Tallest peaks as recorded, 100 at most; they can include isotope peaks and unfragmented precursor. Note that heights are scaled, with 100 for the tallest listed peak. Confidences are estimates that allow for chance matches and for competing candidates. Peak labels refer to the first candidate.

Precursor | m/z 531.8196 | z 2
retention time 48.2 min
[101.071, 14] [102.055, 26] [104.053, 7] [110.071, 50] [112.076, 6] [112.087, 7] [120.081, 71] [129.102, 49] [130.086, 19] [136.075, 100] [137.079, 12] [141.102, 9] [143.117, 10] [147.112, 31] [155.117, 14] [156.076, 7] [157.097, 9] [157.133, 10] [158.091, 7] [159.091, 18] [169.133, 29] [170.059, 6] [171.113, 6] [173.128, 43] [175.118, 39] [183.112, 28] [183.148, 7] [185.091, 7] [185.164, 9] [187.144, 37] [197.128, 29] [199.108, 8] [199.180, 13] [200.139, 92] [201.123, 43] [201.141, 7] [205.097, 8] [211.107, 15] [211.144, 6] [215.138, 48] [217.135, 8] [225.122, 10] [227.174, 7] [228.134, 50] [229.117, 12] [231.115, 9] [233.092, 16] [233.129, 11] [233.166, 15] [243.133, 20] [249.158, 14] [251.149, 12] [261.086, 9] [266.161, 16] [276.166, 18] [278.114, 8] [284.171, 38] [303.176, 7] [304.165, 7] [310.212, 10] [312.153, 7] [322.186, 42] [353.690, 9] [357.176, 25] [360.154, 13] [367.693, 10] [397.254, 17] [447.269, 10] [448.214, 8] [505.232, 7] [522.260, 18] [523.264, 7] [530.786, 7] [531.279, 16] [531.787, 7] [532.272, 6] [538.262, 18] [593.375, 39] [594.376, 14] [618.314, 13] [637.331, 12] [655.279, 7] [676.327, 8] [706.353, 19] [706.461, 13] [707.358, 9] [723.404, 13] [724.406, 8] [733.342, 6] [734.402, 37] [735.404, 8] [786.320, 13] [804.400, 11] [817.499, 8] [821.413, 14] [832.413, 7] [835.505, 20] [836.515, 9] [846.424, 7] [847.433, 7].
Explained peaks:
- 147.112: y1 +K
- 284.171: y2 +H
- 397.254: y3 +I
- 593.375: y5 +PV
- 706.461: y6 +L
- 835.505: y7 +E
- 228.134: b2 +NL
- 357.176: b3 +E
- 129.102: y1-H2O
- 130.086: y1-NH3
- 266.161: y2-H2O
- 211.107: b2-NH3
- 200.139: a2
- 310.212: int LPV
- 447.269: int PVIH
- 102.055: E immonium
- 110.071: H immonium
- 201.141: a2 13C
- 594.376: y5 13C
- 836.515: y7 13C
Suggested sequence: NLELPVIHK
Confidence: 0.99
Close rivals: -
Modifications: none | Molecular formula: C49H83N13O13 | Theoretical neutral mass: 1061.6233 Da | Error: +1.2 ppm | Explained intensity: 31% | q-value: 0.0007 | Precursor neutral mass: 1061.625 Da | Order taken from the database: N1-L2, P5-V6

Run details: Sample source (organism): Drosophila melanogaster. Digestion enzyme: trypsin. Fragmentation: HCD; instrument: Q Exactive.